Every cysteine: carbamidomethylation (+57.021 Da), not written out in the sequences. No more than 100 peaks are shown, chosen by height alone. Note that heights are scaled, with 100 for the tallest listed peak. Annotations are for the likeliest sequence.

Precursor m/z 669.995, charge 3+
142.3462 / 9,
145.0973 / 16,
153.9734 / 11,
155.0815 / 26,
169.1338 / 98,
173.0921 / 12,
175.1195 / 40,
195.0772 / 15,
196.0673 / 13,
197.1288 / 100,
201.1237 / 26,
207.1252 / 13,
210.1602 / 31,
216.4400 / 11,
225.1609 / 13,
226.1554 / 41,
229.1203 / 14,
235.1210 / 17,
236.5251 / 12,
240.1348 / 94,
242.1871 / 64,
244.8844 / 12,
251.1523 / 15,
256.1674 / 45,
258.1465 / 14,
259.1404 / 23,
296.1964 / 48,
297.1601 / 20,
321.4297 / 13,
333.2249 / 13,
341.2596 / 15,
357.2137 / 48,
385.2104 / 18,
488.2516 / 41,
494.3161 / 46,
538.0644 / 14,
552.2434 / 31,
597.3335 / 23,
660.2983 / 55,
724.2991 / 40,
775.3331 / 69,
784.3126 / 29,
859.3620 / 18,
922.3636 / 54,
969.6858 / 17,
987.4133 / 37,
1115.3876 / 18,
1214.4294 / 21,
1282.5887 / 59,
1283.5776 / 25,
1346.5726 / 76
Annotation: 175.1195 y1; 552.2434 y4; 724.2991 y6; 1115.3876 y9; 242.1871 b2; 341.2596 b3; 259.1404 y2-NH3; 488.2516 y4-CH4SO; 660.2983 y6-CH4SO; 922.3636 y8-CH4SO; 225.1609 b2-NH3
What it could be:
1. IKVEKPVVEM[Oxidation]DGDEM[Oxidation]TR - 90%
Monoisotopic mass: 2006.9653 Da
Share of listed intensity explained: 24%
Backbone bonds with an ion: 6 of 16
Measured neutral mass: 2006.963 Da
Residues whose order the peaks leave open: I1-K2, E4-V8, E9-D11, G12-D13, E14-T16

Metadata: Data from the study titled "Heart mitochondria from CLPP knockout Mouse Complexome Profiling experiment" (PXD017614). The sample was prepared from Mus musculus. Peptides were generated by digestion with trypsin. Acquisition was done on Q Exactive. Fragments with a clear isotope pattern were recalculated as singly charged ions.